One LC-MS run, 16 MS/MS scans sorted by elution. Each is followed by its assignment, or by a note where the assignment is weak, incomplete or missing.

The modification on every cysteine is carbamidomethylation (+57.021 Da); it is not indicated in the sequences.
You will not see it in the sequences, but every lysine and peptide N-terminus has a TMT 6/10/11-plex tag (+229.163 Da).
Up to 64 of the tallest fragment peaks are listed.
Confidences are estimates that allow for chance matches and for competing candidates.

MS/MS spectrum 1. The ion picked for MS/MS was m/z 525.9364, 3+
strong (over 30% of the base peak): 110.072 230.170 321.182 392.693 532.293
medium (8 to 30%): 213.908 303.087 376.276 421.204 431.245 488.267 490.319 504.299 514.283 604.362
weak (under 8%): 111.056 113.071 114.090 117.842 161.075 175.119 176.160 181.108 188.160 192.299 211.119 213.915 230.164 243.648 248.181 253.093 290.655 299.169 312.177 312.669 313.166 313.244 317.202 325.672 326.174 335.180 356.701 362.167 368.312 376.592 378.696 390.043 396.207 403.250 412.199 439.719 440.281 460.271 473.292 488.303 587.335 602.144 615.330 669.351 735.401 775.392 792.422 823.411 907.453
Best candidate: SNTHDGMNNK (very strong)
PTMs: only the fixed ones; Precursor neutral mass: 1574.787 Da
Ions assigned:
ion	m/z
Imm-H	110.072
tag ion	230.170
internal-HD	253.093
b1	317.202
b4-H2O++	326.174
b4++	335.180
y1	376.276
b5++	392.693
a2	403.250
b6-H2O++	412.199
b6++	421.204
b2	431.245
y2-NH3	473.292
y2	490.319
a3	504.299
b3-H2O	514.283
b3	532.293
y3-NH3	587.335
y3	604.362
b4	669.351
y4	735.401
y5-NH3	775.392
y5	792.422
y6	907.453

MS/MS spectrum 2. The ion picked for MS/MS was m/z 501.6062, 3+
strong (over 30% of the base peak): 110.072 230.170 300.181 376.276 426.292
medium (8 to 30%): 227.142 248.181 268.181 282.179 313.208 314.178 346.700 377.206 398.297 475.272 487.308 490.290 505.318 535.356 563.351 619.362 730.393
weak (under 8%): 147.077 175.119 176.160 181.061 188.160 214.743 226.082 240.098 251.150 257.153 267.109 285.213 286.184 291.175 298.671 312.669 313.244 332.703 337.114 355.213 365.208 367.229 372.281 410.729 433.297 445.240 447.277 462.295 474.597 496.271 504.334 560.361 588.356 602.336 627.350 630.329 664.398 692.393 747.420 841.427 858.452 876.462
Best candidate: M[Oxidation]LHEQNEK (very strong)
PTMs: oxidation on M1; Precursor neutral mass: 1501.797 Da
Ions assigned:
ion	m/z
Imm-H	110.072
tag ion	230.170
b3++	314.178
y4-H2O++	365.208
y1	376.276
b1	377.206
b2-CH4SO	426.292
a2	462.295
y2-H2O	487.308
b2	490.290
y2	505.318
b3-CH4SO	563.351
y3-NH3	602.336
y3	619.362
b3	627.350
b4-CH4SO	692.393
y4-NH3	730.393
y4	747.420
y5-H2O	858.452
y5	876.462

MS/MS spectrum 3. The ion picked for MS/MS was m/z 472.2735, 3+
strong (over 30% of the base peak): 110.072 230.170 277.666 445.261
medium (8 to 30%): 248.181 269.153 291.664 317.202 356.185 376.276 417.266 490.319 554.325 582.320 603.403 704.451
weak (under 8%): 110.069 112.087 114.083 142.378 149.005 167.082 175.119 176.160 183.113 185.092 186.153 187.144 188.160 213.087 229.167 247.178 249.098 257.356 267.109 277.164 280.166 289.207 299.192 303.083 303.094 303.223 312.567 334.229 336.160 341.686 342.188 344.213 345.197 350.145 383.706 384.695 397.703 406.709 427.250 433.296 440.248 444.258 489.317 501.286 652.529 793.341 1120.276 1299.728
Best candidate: SQHETINK (strong)
PTMs: only the fixed ones; Precursor neutral mass: 1413.799 Da
Ions assigned:
ion	m/z
Imm-H	110.072
tag ion	230.170
internal-HE-H2O	249.098
internal-HE	267.109
a1	289.207
b3++	291.664
b1	317.202
y4-NH3++	344.213
b4++	356.185
y1	376.276
b5-H2O++	397.703
b5++	406.709
a2	417.266
b2-H2O	427.250
b2	445.261
y2	490.319
a3	554.325
b3	582.320
y3	603.403
y4	704.451

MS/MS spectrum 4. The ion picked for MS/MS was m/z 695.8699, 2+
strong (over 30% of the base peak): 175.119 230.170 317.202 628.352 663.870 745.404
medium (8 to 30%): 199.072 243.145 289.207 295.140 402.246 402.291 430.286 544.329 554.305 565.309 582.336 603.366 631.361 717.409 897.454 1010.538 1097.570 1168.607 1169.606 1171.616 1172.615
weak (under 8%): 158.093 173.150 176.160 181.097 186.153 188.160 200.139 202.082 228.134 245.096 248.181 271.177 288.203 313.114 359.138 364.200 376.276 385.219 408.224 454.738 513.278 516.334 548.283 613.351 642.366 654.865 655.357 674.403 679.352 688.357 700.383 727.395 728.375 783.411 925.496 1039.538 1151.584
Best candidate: SINSNPM[Oxidation]NIR (very strong)
PTMs: oxidation on M7; Precursor neutral mass: 1389.725 Da
Ions assigned:
ion	m/z
y1-NH3	158.093
y1	175.119
tag ion	230.170
y2-NH3	271.177
y2	288.203
a1	289.207
b1	317.202
internal-NPM[Oxidation]	359.138
y3-NH3	385.219
y3	402.246
a2	402.291
b2	430.286
a3	516.334
b3	544.329
y5-CH4SO	582.336
a4	603.366
b4-H2O	613.351
b4	631.361
precursor-CH4SO++	663.870
a5	717.409
b5-H2O	727.395
b5-NH3	728.375
b5	745.404
y7-CH4SO	783.411
y8-CH4SO	897.454
b7-CH4SO	925.496
y9-CH4SO	1010.538
b8-CH4SO	1039.538

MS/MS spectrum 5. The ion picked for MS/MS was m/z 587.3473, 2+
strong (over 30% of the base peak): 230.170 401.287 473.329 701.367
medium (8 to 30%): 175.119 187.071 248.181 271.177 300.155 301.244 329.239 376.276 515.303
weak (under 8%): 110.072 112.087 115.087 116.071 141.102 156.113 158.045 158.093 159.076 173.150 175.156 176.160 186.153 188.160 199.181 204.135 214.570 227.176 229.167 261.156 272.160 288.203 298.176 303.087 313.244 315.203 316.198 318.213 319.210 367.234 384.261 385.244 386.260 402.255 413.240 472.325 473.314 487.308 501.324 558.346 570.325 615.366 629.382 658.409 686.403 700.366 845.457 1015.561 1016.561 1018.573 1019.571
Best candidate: VDADAPK (very weak)
Precursor neutral mass: 1172.680 Da
Ions assigned:
ion	m/z
tag ion	230.170
a1	301.244
b1	329.239
y1	376.276
y2	473.329
a3	487.308
b3	515.303
b5	701.367
y6	845.457

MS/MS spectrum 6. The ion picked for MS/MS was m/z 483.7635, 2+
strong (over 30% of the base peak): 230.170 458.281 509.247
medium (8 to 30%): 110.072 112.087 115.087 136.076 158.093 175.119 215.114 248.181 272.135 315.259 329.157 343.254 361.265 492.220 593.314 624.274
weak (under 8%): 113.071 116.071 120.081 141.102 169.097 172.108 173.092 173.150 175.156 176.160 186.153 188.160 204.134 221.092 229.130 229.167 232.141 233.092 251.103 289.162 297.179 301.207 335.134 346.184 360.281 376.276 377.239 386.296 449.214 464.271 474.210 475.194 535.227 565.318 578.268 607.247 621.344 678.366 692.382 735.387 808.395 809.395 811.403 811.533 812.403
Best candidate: LDYGGGR (moderate)
Precursor neutral mass: 965.512 Da
Ions assigned:
ion	m/z
Imm-R-NH3	112.087
Imm-Y	136.076
y1-NH3	158.093
y1	175.119
y2-NH3	215.114
internal-YG	221.092
tag ion	230.170
y2	232.141
y3-NH3	272.135
y3	289.162
a1	315.259
y4-NH3	329.157
internal-YGGG	335.134
b1	343.254
y4	346.184
b2	458.281
y5-NH3	492.220
y5	509.247
y6-NH3	607.247
b3	621.344
y6	624.274
b4	678.366
b5	735.387

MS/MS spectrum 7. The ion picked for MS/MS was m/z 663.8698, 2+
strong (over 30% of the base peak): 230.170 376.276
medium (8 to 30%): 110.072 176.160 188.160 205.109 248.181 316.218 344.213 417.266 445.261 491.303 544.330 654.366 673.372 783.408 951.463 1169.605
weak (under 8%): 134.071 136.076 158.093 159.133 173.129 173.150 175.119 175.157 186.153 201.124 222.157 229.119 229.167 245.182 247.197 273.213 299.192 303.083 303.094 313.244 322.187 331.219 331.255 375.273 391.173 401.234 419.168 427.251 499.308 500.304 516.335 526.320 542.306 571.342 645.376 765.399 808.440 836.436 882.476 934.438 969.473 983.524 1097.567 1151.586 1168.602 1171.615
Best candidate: NTVEYDK (strong)
PTMs: only the fixed ones; Precursor neutral mass: 1325.725 Da
Ions assigned:
ion	m/z
Imm-Y	136.076
internal-TV-CO	173.129
internal-TV	201.124
internal-VE	229.119
tag ion	230.170
a1	316.218
b1	344.213
y1	376.276
a2	417.266
b2-H2O	427.251
b2	445.261
y2	491.303
a3	516.335
b3-H2O	526.320
b3	544.330
a4	645.376
y3	654.366
b4	673.372
y4-H2O	765.399
y4	783.408
a5	808.440
b5	836.436
y5	882.476
b6-NH3	934.438
b6	951.463
y6	983.524

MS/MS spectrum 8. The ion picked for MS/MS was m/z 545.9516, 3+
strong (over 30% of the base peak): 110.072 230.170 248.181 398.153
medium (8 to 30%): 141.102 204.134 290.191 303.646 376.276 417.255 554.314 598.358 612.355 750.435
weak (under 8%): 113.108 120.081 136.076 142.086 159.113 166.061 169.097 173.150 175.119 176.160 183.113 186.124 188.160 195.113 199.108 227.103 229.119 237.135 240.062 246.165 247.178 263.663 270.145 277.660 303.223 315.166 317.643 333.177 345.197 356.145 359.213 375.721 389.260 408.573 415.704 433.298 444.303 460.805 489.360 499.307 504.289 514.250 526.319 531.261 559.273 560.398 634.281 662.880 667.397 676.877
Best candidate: unassigned
Precursor neutral mass: 1634.833 Da

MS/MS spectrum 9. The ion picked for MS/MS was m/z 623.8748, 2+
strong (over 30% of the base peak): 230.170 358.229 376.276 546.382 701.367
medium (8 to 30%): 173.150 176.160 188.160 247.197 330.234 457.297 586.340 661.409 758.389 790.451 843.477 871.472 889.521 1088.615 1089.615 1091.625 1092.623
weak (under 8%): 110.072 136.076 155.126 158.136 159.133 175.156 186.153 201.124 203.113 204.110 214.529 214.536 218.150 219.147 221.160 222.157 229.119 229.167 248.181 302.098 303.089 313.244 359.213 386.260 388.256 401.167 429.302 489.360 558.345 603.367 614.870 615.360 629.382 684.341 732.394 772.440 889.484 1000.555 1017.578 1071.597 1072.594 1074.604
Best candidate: QVEDGIK (strong)
PTMs: only the fixed ones; Precursor neutral mass: 1245.735 Da
Ions assigned:
ion	m/z
internal-VE-CO	201.124
internal-VE	229.119
tag ion	230.170
internal-EDG	302.098
a1	330.234
b1	358.229
y1	376.276
internal-VEDG	401.167
a2	429.302
b2	457.297
y2	489.360
y3	546.382
a3	558.345
b3	586.340
precursor-H2O++	614.870
precursor-NH3++	615.360
y4	661.409
b4-NH3	684.341
b4	701.367
b5	758.389
y5-H2O	772.440
y5	790.451
a6	843.477
b6	871.472
y6	889.521

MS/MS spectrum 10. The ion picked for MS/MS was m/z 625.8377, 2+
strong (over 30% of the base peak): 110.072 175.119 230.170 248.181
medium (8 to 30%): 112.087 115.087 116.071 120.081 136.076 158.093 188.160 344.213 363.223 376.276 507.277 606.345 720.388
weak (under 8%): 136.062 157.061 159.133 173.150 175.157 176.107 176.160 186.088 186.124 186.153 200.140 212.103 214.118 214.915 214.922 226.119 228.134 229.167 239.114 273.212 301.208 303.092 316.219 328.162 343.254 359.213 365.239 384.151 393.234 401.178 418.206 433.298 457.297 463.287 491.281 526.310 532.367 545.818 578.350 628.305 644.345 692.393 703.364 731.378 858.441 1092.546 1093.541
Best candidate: YNVNIQDR (moderate)
Precursor neutral mass: 1249.661 Da
Ions assigned:
ion	m/z
Imm-R-NH3	112.087
Imm-Y	136.076
y1-NH3	158.093
y1	175.119
tag ion	230.170
internal-NVN	328.162
a1	365.239
b1	393.234
y3-NH3	401.178
y3	418.206
b2	507.277
a3	578.350
b3	606.345
y5-NH3	628.305
a4	692.393
b4-NH3	703.364
b4	720.388
y7	858.441

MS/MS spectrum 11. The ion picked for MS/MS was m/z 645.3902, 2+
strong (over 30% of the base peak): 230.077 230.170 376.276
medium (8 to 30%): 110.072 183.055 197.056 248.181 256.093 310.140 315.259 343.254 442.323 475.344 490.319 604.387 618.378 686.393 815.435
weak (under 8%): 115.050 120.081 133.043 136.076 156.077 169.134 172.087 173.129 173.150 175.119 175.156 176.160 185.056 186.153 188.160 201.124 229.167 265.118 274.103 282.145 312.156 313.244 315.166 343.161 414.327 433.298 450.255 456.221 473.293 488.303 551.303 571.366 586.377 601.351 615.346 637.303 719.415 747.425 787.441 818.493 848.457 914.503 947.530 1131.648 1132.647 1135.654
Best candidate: LVEDEVK (strong)
PTMs: only the fixed ones; Precursor neutral mass: 1288.766 Da
Ions assigned:
ion	m/z
tag ion	230.170
a1	315.259
b1	343.254
y1	376.276
a2	414.327
b2	442.323
y2	475.344
b3	571.366
y3-H2O	586.377
y3	604.387
b4	686.393
y4	719.415
a5	787.441
b5	815.435
y5	848.457
b6	914.503
y6	947.530

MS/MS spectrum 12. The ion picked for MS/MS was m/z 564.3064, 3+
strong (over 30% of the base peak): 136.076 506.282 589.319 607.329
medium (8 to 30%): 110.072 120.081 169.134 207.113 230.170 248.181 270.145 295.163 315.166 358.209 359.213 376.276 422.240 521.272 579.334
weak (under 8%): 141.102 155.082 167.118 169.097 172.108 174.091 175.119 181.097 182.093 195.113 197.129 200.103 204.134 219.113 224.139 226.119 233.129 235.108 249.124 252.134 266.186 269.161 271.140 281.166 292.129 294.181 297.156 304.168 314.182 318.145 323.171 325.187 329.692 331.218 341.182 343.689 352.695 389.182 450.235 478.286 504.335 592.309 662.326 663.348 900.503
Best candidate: unidentified
Precursor neutral mass: 1689.897 Da

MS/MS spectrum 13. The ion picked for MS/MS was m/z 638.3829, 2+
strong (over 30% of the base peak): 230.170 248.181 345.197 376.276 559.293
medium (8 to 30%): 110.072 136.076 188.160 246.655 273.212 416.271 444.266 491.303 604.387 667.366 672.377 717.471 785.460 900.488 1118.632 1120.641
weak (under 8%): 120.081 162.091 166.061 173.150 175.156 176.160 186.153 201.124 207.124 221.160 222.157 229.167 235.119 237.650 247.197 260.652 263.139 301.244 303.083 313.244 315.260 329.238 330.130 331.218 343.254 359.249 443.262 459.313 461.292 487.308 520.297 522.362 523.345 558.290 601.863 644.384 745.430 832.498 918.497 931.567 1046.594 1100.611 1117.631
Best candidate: DVDIIDK (strong)
PTMs: only the fixed ones; Precursor neutral mass: 1274.751 Da
Ions assigned:
ion	m/z
tag ion	230.170
b1	345.197
y1-NH3	359.249
y1	376.276
a2	416.271
b2	444.266
y2	491.303
b3	559.293
y3	604.387
a4	644.384
b4	672.377
y4	717.471
b5	785.460
y5	832.498
b6	900.488
y6	931.567

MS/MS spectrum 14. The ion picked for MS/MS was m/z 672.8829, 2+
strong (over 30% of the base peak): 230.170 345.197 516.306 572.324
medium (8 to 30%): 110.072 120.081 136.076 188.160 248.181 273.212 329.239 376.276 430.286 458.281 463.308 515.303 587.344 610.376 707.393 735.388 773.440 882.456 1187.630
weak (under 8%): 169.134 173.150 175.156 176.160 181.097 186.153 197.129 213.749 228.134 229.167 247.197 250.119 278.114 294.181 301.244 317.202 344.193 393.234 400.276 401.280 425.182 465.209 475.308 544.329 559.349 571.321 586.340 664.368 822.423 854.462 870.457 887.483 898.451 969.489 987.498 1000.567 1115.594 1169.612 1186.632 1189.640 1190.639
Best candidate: DINYFSK (weak) or DLNYFSK (weak)
These differ only by I and L, which have the same mass.
Precursor neutral mass: 1343.751 Da
Ions assigned under the best match:
ion	m/z
Imm-F	120.081
Imm-Y	136.076
internal-IN	228.134
tag ion	230.170
internal-NY-CO	250.119
internal-NY	278.114
a1	317.202
b1	345.197
y1	376.276
internal-NYF	425.182
a2	430.286
b2	458.281
y2	463.308
a3	544.329
b3	572.324
y3	610.376
precursor-NH3++	664.368
a4	707.393
b4	735.388
y4	773.440
a5	854.462
y5-NH3	870.457
b5	882.456
y5	887.483
b6	969.489
y6	1000.567

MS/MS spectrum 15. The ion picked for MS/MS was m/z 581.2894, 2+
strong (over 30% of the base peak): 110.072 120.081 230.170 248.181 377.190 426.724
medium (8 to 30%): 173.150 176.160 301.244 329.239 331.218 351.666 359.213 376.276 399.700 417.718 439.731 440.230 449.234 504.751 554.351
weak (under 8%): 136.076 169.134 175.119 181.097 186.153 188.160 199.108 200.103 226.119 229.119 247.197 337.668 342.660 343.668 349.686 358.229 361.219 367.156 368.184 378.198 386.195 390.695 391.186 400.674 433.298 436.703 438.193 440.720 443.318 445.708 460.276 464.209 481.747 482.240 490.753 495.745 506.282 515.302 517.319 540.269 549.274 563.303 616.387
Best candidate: no reliable match
Precursor neutral mass: 1160.564 Da

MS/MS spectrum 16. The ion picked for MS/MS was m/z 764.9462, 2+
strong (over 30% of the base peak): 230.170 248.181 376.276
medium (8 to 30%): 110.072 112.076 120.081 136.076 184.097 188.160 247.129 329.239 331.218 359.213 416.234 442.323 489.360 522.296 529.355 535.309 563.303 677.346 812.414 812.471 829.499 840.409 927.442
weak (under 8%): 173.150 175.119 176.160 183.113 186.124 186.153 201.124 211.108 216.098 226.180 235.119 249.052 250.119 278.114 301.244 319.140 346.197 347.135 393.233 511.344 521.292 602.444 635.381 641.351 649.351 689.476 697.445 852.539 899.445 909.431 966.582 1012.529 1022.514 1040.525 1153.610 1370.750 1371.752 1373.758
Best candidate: EGFNYSIIK (very strong)
PTMs: only the fixed ones; Precursor neutral mass: 1527.878 Da
Ions assigned:
ion	m/z
Imm-F	120.081
Imm-Y	136.076
tag ion	230.170
internal-GFN	319.140
a1	331.218
b1	359.213
y1	376.276
b2	416.234
y2	489.360
a3	535.309
b3	563.303
y3	602.444
a4	649.351
b4	677.346
y4	689.476
a5	812.414
b5	840.409
y5	852.539
a6	899.445
b6-H2O	909.431
b6	927.442
y6	966.582
a7	1012.529
b7-H2O	1022.514
b7	1040.525
b8	1153.610

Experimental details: Biological source: Plasmodium falciparum. Sample conditions: run type: fraction series; material: live cells; treatment: SC83288 dose series and vehicle (DMSO); thermal challenge temperature: 37 °C; TMT channels: 10-point SC83288 concentration range and DMSO; fraction: 8. Cleavage enzyme: trypsin. Peptides were fragmented with HCD and the spectra were recorded on Q Exactive.